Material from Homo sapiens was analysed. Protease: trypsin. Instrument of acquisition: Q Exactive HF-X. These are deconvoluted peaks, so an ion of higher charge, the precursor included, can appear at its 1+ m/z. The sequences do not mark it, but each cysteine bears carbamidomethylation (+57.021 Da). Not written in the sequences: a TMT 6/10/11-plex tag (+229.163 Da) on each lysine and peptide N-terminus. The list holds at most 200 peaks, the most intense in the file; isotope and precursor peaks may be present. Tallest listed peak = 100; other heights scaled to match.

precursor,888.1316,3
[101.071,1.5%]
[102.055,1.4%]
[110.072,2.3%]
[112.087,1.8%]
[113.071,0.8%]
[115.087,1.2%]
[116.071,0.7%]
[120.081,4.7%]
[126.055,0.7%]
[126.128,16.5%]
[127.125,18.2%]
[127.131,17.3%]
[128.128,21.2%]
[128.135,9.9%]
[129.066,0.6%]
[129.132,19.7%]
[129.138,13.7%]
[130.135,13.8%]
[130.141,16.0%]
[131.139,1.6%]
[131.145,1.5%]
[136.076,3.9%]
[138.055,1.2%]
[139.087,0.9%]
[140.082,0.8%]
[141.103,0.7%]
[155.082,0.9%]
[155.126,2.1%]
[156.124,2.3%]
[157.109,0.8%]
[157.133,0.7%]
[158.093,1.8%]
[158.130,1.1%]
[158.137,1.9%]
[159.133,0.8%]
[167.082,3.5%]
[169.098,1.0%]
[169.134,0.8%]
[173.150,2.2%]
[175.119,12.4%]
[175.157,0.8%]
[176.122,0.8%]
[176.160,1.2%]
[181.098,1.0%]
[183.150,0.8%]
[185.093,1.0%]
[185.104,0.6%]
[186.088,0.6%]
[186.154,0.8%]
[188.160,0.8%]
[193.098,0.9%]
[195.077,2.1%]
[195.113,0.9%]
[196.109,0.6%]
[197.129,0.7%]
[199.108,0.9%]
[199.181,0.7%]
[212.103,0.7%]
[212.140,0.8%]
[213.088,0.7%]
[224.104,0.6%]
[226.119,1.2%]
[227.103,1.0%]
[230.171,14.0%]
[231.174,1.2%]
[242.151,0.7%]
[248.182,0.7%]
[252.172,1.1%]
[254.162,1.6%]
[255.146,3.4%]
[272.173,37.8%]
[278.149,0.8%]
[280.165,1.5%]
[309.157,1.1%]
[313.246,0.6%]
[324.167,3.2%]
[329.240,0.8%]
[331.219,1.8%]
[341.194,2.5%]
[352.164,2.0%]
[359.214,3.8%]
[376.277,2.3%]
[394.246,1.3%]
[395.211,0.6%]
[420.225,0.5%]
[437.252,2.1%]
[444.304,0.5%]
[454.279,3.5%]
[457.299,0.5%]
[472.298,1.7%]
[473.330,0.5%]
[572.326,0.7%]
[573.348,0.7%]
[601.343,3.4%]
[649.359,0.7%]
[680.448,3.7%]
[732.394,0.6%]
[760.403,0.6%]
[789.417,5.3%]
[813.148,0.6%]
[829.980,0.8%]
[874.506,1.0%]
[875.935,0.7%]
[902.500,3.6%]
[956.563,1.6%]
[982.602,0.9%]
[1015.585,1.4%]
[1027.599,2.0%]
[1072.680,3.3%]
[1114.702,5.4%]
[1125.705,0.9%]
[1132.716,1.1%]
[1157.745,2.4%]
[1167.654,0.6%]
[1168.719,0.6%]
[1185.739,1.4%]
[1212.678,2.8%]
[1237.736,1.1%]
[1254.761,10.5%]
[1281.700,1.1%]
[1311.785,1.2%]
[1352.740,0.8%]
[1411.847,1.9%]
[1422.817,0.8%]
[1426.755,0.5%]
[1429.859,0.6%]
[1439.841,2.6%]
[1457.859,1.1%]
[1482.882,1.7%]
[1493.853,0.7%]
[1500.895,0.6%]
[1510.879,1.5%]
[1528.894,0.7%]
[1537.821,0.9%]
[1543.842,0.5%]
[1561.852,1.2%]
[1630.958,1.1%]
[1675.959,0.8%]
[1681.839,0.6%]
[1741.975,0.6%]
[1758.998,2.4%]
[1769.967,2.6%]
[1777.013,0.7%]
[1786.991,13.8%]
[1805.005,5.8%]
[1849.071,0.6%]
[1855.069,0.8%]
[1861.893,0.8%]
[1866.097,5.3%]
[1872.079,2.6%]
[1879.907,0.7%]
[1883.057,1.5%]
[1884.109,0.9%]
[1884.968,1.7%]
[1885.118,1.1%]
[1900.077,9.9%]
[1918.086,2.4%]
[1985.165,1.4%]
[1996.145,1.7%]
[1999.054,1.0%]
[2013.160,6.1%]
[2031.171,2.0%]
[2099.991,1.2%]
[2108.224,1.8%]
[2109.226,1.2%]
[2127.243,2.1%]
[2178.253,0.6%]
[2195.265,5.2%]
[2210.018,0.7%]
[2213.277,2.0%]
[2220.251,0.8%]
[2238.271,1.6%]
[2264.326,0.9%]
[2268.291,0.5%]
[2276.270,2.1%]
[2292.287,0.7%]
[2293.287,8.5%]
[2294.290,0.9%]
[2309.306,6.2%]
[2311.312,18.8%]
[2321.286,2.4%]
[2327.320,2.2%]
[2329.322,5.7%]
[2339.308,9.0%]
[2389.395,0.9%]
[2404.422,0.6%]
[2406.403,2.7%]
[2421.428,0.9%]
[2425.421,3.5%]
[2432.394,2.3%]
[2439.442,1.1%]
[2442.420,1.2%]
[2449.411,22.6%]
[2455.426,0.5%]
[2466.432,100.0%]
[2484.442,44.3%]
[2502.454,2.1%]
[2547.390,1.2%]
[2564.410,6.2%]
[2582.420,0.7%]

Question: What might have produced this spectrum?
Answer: ELEKRAS[Phospho]GQAFELILS[Phospho]PR
Reliability: very high

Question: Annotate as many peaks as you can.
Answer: 101.07 immonium Q; 102.06 immonium E; 112.09 immonium R-17; 120.08 immonium F; 126.13 reporter; 127.13 reporter; 127.13 reporter; 128.13 reporter; 128.14 reporter; 129.13 reporter; 129.14 reporter; 130.14 reporter; 130.14 reporter; 131.14 reporter; 131.15 reporter; 157.11 y1-18; 158.09 y1-17; 175.12 y1; 176.12 y1 iso1; 230.17 cleaved tag; 231.17 cleaved tag iso1; 254.16 y2-18; 255.15 y2-17; 272.17 y2; 324.17 y5-18^2; 331.22 a1; 341.19 y3-98; 359.21 b1; 444.30 a2; 472.30 b2; 573.35 a3; 601.34 b3; 680.45 y6-98; 956.56 y8-98; 1027.60 y9-98; 1114.70 b5; 1157.75 a6; 1168.72 b6-17; 1185.74 b6; 1212.68 y11-98; 1254.76 b7-98; 1311.79 b8-98; 1352.74 b7; 1439.84 b9-98; 1510.88 b10-98; 1537.82 b9; 1786.99 b12-98; 1884.97 b12; 1900.08 b13-98; 2013.16 b14-98

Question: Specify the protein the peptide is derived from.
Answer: Stathmin (STMN1, P16949), residues 10 to 27.

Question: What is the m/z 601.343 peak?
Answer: m/z 601.343 = b3; the first 3 residues (ELE), charge 1+.

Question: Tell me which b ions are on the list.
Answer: b1, b2, b3, b5, b6, b7, b9 and b12.

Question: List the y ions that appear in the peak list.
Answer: y1 and y2.